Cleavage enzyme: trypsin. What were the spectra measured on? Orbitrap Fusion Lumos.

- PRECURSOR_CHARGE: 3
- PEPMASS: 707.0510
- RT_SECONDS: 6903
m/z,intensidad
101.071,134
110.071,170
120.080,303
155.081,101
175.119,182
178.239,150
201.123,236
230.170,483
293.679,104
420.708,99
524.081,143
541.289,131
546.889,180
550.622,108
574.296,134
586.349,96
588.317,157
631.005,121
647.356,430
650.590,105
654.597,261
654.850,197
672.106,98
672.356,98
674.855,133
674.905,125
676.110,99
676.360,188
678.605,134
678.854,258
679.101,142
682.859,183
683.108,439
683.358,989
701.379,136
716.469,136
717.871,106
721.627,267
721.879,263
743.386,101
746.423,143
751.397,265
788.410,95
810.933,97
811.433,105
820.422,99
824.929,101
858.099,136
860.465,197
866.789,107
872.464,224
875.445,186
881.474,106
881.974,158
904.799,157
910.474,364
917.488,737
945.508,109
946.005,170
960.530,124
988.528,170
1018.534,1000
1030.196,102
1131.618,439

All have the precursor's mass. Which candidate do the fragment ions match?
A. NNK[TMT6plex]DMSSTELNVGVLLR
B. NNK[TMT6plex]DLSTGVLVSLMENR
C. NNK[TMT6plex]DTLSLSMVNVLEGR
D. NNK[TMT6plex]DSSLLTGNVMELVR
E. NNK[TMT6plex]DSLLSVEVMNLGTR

D, peptide NNK[TMT6plex]DSSLLTGNVMELVR.

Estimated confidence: high, 99%
Fragment annotation: 1018.534 y9; 917.488 y8; 230.170 whole tag; 1131.618 y10; 647.356 y5; 678.854 b11-NH3++; 860.465 y7; 875.445 b6; 175.119 y1; 988.528 b7; 746.423 y6; 701.379 b4; 960.530 a7; 293.679 b3++; 586.349 b3; 788.410 b5